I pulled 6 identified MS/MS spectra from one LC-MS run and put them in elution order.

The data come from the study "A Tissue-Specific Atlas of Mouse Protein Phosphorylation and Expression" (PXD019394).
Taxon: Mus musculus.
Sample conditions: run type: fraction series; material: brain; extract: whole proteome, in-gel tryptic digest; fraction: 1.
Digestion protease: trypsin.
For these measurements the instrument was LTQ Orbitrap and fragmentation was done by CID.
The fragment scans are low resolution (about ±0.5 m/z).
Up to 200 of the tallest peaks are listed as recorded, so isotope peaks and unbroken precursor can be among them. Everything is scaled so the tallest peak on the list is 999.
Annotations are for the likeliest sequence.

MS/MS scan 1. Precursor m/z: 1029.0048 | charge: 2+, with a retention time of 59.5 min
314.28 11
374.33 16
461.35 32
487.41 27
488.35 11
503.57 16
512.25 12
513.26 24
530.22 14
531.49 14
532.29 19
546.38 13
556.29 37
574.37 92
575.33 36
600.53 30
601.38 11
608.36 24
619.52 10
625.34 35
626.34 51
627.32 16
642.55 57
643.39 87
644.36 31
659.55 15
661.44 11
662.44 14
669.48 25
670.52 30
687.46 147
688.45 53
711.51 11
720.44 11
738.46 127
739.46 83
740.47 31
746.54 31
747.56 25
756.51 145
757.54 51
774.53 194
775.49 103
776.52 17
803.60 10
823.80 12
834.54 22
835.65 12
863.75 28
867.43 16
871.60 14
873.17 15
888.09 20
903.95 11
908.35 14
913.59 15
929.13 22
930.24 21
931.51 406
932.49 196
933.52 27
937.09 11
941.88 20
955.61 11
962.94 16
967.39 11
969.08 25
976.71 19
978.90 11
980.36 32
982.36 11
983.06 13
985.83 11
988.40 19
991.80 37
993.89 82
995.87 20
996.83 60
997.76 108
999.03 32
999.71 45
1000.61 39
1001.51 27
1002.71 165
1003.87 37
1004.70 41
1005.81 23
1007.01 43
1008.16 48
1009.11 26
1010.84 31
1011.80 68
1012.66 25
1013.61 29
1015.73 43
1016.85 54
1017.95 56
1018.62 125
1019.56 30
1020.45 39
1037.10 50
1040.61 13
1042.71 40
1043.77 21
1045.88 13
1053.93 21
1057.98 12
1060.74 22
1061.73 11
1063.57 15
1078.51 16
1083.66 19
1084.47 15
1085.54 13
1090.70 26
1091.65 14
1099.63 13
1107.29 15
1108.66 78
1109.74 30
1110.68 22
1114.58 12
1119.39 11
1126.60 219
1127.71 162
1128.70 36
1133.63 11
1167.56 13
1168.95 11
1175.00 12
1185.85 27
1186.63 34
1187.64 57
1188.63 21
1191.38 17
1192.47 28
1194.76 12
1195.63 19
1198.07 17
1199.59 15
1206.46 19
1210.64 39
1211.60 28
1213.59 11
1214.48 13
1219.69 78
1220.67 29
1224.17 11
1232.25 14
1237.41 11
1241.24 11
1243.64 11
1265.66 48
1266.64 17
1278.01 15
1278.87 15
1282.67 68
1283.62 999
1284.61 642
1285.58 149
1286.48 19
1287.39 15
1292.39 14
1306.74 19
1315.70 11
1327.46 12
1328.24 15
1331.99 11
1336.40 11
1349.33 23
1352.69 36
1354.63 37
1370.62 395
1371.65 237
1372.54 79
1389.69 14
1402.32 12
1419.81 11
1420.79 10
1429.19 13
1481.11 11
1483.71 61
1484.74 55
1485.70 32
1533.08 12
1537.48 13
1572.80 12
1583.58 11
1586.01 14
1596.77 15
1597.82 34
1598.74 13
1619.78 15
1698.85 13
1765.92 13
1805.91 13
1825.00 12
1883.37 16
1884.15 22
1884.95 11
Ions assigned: 556.29 [b5-H2O+], 574.37 [b5+], 575.33 [b5+ M+1], 608.36 [y5+], 669.48 [b6-H2O+], 687.46 [b6+], 688.45 [b6+ M+1], 746.54 [a7+], 756.51 [b7-H2O+], 757.54 [b7-H2O+ M+1], 774.53 [b7+], 775.49 [b7+ M+1], 834.54 [y7+], 835.65 [y7+ M+1], 931.51 [y8+], 932.49 [y8+ M+1], 1018.62 [y9+], 1019.56 [y9+ M+1], 1108.66 [b11-H2O+], 1109.74 [b11-H2O+ M+1], 1126.60 [b11+], 1127.71 [b11+ M+1], 1186.63 [y11+], 1265.66 [y12-H2O+], 1283.62 [y12+], 1284.61 [y12+ M+1], 1352.69 [y13-H2O+], 1370.62 [y13+], 1371.65 [y13+ M+1], 1483.71 [y14+], 1484.74 [y14+ M+1]
ID: SPFEIISPPASPPEM[Oxidation]TGQR
Match confidence: 99%
Mods: oxidation on M15; Precursor mass error: +0.7 ppm; Explained intensity: 52%; Backbone bonds with an ion: 8 of 18; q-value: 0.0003; Order not fixed by the main ion series: S1-I5, P9-A10, P13-E14, M15-R19

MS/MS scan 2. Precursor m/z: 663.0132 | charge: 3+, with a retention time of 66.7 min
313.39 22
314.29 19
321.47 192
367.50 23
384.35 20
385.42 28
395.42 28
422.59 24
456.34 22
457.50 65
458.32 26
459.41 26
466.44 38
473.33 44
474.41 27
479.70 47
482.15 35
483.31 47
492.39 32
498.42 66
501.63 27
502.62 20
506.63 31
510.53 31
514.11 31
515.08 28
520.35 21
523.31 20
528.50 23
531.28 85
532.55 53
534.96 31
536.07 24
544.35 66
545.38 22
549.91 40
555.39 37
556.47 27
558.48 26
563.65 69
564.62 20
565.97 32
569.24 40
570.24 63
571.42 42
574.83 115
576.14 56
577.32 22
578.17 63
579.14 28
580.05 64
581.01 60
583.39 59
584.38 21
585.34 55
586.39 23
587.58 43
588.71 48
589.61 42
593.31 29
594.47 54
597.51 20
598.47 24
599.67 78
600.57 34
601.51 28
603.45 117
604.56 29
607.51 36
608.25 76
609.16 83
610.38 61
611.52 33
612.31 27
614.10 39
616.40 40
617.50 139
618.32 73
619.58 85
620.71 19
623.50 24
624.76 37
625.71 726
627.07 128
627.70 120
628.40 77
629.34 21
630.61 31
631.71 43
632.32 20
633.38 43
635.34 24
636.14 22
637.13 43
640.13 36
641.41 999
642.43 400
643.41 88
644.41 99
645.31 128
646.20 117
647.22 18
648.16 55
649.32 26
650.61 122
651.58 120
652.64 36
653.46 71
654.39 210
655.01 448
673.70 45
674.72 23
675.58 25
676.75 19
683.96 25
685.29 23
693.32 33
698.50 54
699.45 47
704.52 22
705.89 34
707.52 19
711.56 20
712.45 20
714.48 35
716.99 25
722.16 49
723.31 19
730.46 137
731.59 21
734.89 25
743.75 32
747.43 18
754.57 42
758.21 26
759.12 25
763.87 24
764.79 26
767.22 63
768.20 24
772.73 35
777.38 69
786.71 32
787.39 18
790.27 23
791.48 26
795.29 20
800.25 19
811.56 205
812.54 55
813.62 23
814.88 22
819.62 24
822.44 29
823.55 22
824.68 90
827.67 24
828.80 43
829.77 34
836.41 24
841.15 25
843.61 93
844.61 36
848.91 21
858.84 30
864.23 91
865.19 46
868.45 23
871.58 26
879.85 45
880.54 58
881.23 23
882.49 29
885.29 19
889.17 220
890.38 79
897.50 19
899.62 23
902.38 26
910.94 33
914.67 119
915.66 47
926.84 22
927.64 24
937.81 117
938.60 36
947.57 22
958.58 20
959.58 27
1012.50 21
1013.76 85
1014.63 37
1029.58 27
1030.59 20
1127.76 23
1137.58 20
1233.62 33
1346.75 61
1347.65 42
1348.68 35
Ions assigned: 321.47 [y6++], 570.24 [b5+], 617.50 [b11++], 625.71 [y17+++], 641.41 [y6+], 642.43 [y6+ M+1], 645.31 [y12++], 811.56 [y8+], 812.54 [y8+ M+1], 824.68 [y15++], 882.49 [b8+], 889.17 [y16++], 937.81 [y17++], 958.58 [y9+], 1029.58 [b9+], 1030.59 [b9+ M+1], 1233.62 [b11+], 1346.75 [b12+], 1347.65 [b12+ M+1]
ID: LPEDDKPSFFGLPANIAR
Match confidence: 99%
Mods: none; Precursor mass error: -1.7 ppm; Explained intensity: 31%; Backbone bonds with an ion: 10 of 17; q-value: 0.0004; Order not fixed by the main ion series: P7-S8, P13-R18

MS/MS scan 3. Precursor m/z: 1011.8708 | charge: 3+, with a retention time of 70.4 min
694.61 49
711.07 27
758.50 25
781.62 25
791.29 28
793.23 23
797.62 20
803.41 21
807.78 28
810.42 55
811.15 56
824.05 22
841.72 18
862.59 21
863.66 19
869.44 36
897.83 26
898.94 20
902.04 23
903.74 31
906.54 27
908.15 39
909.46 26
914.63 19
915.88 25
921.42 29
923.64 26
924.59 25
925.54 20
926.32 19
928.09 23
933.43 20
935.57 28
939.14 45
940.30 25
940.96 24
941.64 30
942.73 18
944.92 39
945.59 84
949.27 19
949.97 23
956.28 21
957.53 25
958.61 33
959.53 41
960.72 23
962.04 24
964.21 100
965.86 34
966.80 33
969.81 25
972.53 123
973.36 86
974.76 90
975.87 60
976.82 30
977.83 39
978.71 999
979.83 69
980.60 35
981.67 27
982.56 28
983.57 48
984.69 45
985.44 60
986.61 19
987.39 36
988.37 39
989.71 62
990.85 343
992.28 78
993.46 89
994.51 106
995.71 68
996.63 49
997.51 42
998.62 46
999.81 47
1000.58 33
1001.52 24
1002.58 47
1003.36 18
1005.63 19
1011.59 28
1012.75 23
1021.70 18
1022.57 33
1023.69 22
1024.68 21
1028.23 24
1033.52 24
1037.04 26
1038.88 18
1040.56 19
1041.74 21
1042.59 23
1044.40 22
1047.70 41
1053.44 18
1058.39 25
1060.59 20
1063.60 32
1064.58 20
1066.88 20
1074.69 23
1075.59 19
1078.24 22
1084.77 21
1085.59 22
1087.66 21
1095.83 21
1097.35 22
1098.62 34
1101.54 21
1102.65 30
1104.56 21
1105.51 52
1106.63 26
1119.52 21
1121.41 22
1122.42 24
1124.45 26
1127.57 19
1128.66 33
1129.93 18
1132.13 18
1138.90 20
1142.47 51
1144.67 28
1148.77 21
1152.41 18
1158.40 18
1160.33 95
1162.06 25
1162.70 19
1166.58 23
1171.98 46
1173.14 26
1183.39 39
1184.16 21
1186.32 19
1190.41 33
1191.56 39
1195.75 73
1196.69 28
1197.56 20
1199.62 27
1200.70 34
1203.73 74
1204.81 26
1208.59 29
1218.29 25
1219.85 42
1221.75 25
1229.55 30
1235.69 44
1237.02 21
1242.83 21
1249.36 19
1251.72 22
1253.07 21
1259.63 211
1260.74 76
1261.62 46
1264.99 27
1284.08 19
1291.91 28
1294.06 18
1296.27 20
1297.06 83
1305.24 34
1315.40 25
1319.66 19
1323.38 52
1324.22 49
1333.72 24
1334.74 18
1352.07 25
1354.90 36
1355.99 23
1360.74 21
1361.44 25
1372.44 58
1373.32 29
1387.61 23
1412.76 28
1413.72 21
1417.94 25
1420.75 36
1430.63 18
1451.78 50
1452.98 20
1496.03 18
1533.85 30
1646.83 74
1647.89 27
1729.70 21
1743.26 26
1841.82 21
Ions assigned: 945.59 [y24+++], 972.53 [y25-H2O+++ or y25-NH3+++], 1063.60 [y8+], 1064.58 [y8+ M+1], 1160.33 [y19++], 1259.63 [y10+], 1260.74 [y10+ M+1], 1297.06 [y22++], 1420.75 [b13+], 1646.83 [b15+], 1647.89 [b15+ M+1]
ID: TVLQADSPQHDVEILKPVNM[Oxidation]LLC[Carbamidomethyl]IQR
Match confidence: 99%
Mods: oxidation on M20 and carbamidomethylation on C23; Precursor mass error: +3.9 ppm; Explained intensity: 11%; Backbone bonds with an ion: 7 of 25; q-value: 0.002; Order not fixed by the main ion series: T1-V2, L3-Q4, A5-S7, P8-E13, P17-V18, N19-R26

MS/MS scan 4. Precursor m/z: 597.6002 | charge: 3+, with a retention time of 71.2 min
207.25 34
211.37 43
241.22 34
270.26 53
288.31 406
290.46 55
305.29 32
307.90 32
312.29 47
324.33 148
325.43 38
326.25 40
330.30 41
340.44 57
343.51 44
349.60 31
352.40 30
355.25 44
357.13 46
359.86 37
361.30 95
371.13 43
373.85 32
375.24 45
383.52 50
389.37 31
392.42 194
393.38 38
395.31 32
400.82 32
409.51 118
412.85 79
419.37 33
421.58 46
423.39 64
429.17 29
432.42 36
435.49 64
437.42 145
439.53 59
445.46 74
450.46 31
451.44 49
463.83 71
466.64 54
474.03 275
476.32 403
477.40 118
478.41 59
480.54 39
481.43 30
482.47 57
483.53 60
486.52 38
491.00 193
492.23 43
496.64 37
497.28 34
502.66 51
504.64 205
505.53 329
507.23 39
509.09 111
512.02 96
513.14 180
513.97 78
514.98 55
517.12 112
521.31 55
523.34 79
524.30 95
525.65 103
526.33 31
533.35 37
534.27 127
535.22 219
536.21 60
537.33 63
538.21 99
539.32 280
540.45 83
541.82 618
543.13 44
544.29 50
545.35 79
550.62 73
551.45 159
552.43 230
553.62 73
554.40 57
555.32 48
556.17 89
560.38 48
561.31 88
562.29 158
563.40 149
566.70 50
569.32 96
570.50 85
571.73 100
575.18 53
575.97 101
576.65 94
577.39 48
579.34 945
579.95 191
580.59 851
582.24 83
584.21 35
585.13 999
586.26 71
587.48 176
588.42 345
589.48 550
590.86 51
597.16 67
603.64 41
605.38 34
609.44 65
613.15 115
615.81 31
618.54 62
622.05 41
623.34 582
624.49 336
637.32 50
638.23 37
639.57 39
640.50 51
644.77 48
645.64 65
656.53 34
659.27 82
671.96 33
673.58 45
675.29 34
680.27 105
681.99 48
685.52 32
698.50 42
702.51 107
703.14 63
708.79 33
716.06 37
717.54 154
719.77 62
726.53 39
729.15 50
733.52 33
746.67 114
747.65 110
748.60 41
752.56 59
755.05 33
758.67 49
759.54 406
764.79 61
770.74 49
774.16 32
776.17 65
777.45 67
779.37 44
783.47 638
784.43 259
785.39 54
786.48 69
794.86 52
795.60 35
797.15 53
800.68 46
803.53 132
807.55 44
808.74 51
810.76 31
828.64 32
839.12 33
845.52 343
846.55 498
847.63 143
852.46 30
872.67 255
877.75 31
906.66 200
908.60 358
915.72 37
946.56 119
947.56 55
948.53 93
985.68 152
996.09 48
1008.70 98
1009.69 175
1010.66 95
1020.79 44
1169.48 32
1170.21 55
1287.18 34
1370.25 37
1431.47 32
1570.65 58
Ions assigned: 361.30 [y3+], 392.42 [y6++], 474.03 [y7++], 476.32 [y4+], 477.40 [y4+ M+1], 575.97 [b9-H2O++], 585.13 [b9++], 587.48 [y9++], 623.34 [y5+], 717.54 [y11++], 783.47 [y6+], 784.43 [y6+ M+1], 845.52 [b7+], 946.56 [y7+], 947.56 [y7+ M+1], 1008.70 [b8+]
ID: FPLEMQVYC[Carbamidomethyl]FDADR
Match confidence: 90%
Mods: carbamidomethylation on C9; Precursor mass error: -0.9 ppm; Explained intensity: 21%; Backbone bonds with an ion: 7 of 13; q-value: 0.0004; Order not fixed by the main ion series: F1-L3, E4-M5, Q6-V7, A12-R14

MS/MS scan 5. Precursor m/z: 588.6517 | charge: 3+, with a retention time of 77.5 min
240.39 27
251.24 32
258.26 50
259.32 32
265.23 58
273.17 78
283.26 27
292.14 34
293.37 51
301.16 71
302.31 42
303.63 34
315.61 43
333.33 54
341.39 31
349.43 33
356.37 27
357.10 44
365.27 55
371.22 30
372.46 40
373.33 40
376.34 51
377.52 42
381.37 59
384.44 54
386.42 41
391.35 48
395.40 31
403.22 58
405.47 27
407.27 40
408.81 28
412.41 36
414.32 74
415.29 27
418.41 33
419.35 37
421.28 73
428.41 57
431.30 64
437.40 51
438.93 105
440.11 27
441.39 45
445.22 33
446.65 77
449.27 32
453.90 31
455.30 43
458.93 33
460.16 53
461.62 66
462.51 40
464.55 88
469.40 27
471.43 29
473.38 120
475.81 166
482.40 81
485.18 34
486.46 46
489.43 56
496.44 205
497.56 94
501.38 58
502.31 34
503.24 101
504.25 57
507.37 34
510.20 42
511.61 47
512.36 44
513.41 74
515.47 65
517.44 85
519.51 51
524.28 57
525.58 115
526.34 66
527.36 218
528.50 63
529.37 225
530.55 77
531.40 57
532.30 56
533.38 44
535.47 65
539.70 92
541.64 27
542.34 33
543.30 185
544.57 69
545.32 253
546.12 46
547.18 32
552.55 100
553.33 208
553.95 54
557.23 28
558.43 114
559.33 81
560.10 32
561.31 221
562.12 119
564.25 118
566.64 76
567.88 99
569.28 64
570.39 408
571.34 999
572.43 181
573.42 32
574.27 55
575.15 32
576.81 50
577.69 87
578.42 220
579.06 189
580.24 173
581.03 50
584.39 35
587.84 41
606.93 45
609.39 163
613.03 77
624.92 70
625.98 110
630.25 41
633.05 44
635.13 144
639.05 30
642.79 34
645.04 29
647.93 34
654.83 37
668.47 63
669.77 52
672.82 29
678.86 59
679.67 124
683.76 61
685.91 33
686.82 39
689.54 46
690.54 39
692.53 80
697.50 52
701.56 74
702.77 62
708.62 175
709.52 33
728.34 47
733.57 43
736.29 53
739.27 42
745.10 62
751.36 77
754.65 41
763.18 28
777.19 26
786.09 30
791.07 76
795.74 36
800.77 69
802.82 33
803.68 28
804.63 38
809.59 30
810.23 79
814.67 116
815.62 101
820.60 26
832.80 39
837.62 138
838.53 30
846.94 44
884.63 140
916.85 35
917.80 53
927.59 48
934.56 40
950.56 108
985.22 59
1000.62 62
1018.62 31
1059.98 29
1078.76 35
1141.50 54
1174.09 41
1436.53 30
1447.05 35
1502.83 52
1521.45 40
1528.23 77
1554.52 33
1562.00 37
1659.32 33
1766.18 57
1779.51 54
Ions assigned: 258.26 [b2+], 381.37 [y3+], 464.55 [b9++], 475.81 [y8++], 496.44 [y4+], 570.39 [b6-H2O+], 571.34 [b6-NH3+], 572.43 [b6-NH3+ M+1], 578.42 [b11++], 609.39 [y5+], 625.98 [b12-H2O++], 635.13 [b12++], 692.53 [b13++], 701.56 [b7+], 708.62 [y6+], 709.52 [y6+ M+1], 814.67 [b8+], 837.62 [y7+], 838.53 [y7+ M+1], 927.59 [b9+], 950.56 [y8+]
ID: KETGDGIILEVLDAYK
Match confidence: 99%
Mods: none; Precursor mass error: -1.1 ppm; Explained intensity: 25%; Backbone bonds with an ion: 8 of 15; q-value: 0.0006; Order not fixed by the main ion series: K1-E2, T3-I7, A14-K16

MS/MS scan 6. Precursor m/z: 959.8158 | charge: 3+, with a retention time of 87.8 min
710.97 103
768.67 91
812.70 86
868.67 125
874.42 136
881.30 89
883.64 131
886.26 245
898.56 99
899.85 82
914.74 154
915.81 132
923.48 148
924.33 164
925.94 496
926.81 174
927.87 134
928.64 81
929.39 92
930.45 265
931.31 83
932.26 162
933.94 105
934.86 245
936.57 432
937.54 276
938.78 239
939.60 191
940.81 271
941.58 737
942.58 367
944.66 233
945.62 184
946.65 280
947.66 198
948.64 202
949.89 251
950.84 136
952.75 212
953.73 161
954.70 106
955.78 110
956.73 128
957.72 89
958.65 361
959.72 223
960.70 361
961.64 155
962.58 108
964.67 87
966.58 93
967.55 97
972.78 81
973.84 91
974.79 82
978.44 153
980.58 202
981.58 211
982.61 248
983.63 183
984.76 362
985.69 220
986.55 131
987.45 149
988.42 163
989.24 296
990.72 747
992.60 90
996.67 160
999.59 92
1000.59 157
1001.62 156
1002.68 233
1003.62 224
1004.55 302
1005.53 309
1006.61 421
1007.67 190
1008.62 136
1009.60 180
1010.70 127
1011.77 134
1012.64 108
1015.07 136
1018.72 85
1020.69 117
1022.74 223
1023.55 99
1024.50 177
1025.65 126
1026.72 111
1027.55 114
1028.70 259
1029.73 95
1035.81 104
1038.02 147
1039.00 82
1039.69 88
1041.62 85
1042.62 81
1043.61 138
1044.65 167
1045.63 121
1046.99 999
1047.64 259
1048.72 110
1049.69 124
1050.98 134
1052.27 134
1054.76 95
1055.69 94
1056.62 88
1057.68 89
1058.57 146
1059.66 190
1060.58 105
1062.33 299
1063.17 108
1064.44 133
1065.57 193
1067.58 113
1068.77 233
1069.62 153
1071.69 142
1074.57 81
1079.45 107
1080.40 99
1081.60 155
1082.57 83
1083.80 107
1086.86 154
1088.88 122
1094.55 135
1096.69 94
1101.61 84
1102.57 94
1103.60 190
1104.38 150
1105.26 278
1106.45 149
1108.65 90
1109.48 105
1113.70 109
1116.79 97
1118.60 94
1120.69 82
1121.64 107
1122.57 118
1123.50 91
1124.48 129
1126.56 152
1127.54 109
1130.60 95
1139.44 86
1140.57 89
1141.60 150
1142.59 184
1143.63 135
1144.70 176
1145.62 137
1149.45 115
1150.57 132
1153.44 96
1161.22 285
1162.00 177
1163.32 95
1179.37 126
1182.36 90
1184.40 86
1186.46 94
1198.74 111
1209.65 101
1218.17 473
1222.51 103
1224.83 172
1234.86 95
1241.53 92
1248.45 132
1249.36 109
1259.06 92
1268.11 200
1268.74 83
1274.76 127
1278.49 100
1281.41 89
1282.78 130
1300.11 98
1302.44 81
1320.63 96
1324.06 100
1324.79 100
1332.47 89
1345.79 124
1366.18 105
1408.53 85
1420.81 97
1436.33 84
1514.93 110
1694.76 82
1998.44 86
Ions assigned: 710.97 [y12++], 868.67 [y15++], 898.56 [b8+], 925.94 [y16++], 984.76 [y8+], 985.69 [y8+ M+1], 990.72 [y17++], 1027.55 [b9+], 1046.99 [y18++], 1065.57 [b19++], 1103.60 [y19++], 1142.59 [b10+], 1143.63 [b10+ M+1], 1161.22 [y20++], 1218.17 [y21++], 1274.76 [y22++], 1332.47 [y23++], 1366.18 [b24++], 1420.81 [y12+]
ID: VDDLNDLLEDSVEPIILVHEDIPM[Oxidation]K
Match confidence: 90%
Mods: oxidation on M24; Precursor mass error: -3.8 ppm; Explained intensity: 16%; Backbone bonds with an ion: 13 of 24; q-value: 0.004; Order not fixed by the main ion series: V1-D2, S11-E13, P14-L17, V18-H19, E20-M24